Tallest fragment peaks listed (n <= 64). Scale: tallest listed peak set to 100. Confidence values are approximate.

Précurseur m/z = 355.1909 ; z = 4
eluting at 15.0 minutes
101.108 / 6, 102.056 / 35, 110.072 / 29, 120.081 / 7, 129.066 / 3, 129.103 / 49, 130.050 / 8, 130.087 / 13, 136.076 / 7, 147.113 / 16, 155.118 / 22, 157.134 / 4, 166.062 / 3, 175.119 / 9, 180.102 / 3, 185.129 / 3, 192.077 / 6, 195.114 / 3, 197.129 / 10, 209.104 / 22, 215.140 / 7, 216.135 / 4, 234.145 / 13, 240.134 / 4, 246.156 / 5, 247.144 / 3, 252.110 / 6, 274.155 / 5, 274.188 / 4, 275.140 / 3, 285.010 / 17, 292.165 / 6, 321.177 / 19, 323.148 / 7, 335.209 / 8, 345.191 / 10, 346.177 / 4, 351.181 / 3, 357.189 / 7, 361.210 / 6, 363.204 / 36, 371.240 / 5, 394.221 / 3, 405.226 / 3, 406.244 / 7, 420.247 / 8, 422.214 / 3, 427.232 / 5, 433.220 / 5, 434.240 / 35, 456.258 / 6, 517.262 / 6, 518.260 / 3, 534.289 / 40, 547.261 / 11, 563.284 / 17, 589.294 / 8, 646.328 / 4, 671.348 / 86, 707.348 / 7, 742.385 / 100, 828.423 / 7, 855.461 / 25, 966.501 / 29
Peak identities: 147.113 -> y1 +K; 234.145 -> y2 +S; 321.177 -> y3 +S; 420.247 -> y4 +V; 534.289 -> y5 +N; 671.348 -> y6 +H; 742.385 -> y7 +A; 855.461 -> y8 +I; 292.165 -> b2 +KY; 363.204 -> b3 +A; 434.240 -> b4 +A; 563.284 -> b5 +E; 129.103 -> y1-18; 130.087 -> y1-17; 216.135 -> y2-18; 517.262 -> y5-17; 966.501 -> y9-18; 274.155 -> b2-18; 275.140 -> b2-17; 345.191 -> b3-18; 346.177 -> b3-17; 101.108 -> a1; 335.209 -> a3; 406.244 -> a4; 157.134 -> internal IA-28; 185.129 -> internal IA; 209.104 -> internal AH; 252.110 -> internal HN; 323.148 -> internal AHN; 351.181 -> internal HNV; 422.214 -> internal AHNV; 102.056 -> imm E; 110.072 -> imm H; 136.076 -> imm Y
Sequence: KYAAEIAHNVSSK - 99%
PTMs: none
Formula: C62H100N18O20
Monoisotopic mass: 1416.7361 Da
Precursor error: -1.1 ppm
Explained intensity: 77%
Cleavages seen: 11 of 12
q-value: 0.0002
Protein match: Ribosomal protein L32, putative (ACA1_334790, L8GXK0)
Residues: 92-104
Observed mass: 1416.734 Da

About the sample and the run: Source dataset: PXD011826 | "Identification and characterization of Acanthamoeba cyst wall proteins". Species of origin: Acanthamoeba castellanii str. Neff. Sample conditions: strain: Neff; material: purified mature cyst walls. The proteins underwent trypsin digestion.